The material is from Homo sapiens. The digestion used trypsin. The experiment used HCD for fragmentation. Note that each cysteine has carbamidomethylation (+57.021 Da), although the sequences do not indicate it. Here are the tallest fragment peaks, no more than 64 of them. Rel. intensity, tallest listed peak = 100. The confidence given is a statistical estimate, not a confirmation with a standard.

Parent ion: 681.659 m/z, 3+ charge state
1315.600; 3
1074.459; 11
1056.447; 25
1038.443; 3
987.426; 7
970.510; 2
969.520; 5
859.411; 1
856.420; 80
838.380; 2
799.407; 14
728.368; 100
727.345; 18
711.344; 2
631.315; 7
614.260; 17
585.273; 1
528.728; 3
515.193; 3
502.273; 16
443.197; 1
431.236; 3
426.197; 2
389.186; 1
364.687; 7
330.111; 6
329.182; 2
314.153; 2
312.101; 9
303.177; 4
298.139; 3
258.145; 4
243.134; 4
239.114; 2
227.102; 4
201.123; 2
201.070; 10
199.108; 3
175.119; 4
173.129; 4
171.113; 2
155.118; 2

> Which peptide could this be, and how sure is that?
HTEM[Oxidation]VLEMSIGAPEAQQR 0.99

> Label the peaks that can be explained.
175.119 (y1) | 303.177 (y2) | 431.236 (y3) | 502.273 (y4) | 631.315 (y5) | 728.368 (y6) | 364.687 (y6(2+)) | 799.407 (y7) | 856.420 (y8) | 239.114 (b2) | 515.193 (b4) | 614.260 (b5) | 727.345 (b6) | 987.426 (b8) | 1074.459 (b9) | 1315.600 (b12) | 711.344 (y6-NH3) | 838.380 (b7-H2O) | 1056.447 (b9-H2O) | 528.728 (b9-H2O(2+)) | 585.273 (b10-H2O(2+)) | 171.113 (internal IG) | 173.129 (internal SI-CO) | 199.108 (internal PE-CO) | 201.123 (internal SI) | 227.102 (internal PE) | 243.134 (internal LE) | 258.145 (internal SIG) | 298.139 (internal APE) | 329.182 (internal SIGA) | 389.186 (internal MSIG) | 426.197 (internal PEAQ)

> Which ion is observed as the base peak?
m/z 728.368 is labelled y6, which refers to the last 6 residues (PEAQQR), charge 1+.

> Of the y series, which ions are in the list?
y1, y2, y3, y4, y5, y6, y7 and y8.

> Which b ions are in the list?
b2, b4, b5, b6, b8, b9 and b12.